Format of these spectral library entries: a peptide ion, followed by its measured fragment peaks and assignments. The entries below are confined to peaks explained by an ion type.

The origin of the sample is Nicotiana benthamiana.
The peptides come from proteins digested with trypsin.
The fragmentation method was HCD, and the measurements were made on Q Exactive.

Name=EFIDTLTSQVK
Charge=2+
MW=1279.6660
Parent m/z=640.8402
    ProductMz Intensity (%)         label
       189.09             5   internal TS
       201.12            17 internal ID-CO
       215.14            10   internal TL
       216.10             6   internal SQ
       217.08            10   internal DT
       228.13             7   internal QV
       229.12            18   internal ID
       246.18             8            y2
       249.12            79            a2
       259.11            17        b2-H2O
       277.12            41            b2
       372.19            13        b3-H2O
       374.24             7            y3
       437.24             6    y8-H2O(2+)
       461.27            23            y4
       562.32            46            y5
       588.26            10        b5-H2O
       675.40            26            y6
       758.45            10        y7-H2O
       776.45            45            y7
       873.46            14        y8-H2O
       891.48           100            y8
      1004.56            42            y9
$$$$
Confidence in the match: secure

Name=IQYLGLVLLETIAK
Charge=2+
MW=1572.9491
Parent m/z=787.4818
    ProductMz Intensity (%)         label
       157.13             8 internal IA-CO
       185.13             6   internal IA
       197.13             8 internal TI-H2O
       200.14             7        y2-H2O
       201.12            15        y2-NH3
       214.15            12            a2
       215.14             7   internal TI
       218.15             6            y2
       225.12            24        b2-NH3
       242.15           100            b2
       292.13             6   internal QY
       405.21            44            b3
       432.28            11            y4
       561.33            12            y5
       674.41            19            y6
       722.44             7   y13-NH3(2+)
       770.43             8        b7-NH3
       886.56            26            y8
       999.65             8            y9
      1056.67            47           y10
      1169.75            24           y11
      1332.82            50           y12
$$$$
Confidence in the match: secure